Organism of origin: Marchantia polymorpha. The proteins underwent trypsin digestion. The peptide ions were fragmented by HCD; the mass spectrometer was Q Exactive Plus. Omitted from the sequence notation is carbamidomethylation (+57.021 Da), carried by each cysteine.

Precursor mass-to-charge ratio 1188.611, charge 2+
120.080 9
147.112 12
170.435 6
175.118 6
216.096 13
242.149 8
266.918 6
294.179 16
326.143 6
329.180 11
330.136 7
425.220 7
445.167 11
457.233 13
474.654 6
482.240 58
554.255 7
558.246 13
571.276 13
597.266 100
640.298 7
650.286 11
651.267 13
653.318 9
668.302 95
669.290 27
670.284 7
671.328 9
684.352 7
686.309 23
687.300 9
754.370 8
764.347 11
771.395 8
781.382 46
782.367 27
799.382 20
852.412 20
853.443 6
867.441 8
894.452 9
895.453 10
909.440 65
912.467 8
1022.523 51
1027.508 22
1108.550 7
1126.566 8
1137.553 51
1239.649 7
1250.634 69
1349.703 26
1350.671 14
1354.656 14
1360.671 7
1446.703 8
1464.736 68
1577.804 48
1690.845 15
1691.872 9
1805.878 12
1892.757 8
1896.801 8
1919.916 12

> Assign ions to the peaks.
y1 at 147.11, y2 at 294.18, y3 at 425.22, y4 at 482.24, y5 at 597.27, y6 at 668.30, y7 at 781.38, y8 at 852.41, y9 at 909.44, y10 at 1022.52, y11 at 1137.55, y12 at 1250.63, y13 at 1349.70, y14 at 1464.74, y15 at 1577.80, b3 at 242.15, b4 at 329.18, b5 at 457.23, b6 at 571.28, b7 at 686.31, b8 at 799.38, b9 at 912.47, b10 at 1027.51, b11 at 1126.57, b12 at 1239.65, b13 at 1354.66, y6-NH3 at 651.27, y7-NH3 at 764.35, y14-H2O at 1446.70, b6-NH3 at 554.26, b7-NH3 at 669.29, b8-NH3 at 782.37, b9-H2O at 894.45, b9-NH3 at 895.45, b11-H2O at 1108.55, b17-NH3 at 1691.87, a8 at 771.40, internal-SQ at 216.10, internal-SQN at 330.14, internal-SQND at 445.17, F immonium at 120.08

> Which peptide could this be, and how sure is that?
AGLSQNDLLDVLDLGAIAN[Deamidated]GMFK
Chance of being right: 0.99
Also possible: none in contention

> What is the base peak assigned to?
The signal at m/z 597.266 corresponds to y5, namely the last 5 residues (NGMFK), charge 1+.